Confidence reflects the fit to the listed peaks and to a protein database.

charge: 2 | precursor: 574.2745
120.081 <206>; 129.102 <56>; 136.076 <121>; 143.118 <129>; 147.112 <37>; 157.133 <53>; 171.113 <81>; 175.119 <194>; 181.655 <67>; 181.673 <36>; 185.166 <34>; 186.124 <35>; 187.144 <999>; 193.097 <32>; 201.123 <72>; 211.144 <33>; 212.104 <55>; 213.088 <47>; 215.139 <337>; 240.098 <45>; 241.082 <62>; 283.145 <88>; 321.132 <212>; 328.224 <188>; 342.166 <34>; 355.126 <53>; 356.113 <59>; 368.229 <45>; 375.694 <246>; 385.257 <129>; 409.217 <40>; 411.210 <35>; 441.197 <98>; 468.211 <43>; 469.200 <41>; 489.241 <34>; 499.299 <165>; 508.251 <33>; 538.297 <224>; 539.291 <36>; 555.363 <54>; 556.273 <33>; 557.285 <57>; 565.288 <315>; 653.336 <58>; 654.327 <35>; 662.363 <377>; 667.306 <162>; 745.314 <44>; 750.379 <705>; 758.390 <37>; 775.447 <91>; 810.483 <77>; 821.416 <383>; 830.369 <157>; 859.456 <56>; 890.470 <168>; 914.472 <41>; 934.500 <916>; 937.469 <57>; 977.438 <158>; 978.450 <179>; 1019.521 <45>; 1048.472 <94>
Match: VAFYEEYAR (confidence 99%)
Modified residues: none | Chemical formula: C54H74N12O16 | Calculated monoisotopic mass: 1146.5346 Da | Explained intensity: 17% | Bond coverage: 6 of 8 | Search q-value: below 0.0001 | Protein's organism: Mycobacterium tuberculosis | Order taken from the database: Y7-A8
Annotation: 120.081 [Imm-F], 136.076 [Imm-Y], 143.118 [a2], 171.113 [b2], 175.119 [y1], 409.217 [y3], 667.306 [y5], 830.369 [y6], 977.438 [y7], 978.450 [y7 isotope], 1048.472 [y8]
Likely co-fragmented peptide: QEDIYNPLR (2+, m/z 574.29): 385.257 [y3], 499.299 [y4], 662.363 [y5], 775.447 [y6], 890.470 [y7], 1019.521 [y8]

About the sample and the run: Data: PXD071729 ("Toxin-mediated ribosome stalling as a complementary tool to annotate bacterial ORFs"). Species: Mycobacterium tuberculosis H37Rv. The digesting enzyme was trypsin. Instrument | Orbitrap Eclipse.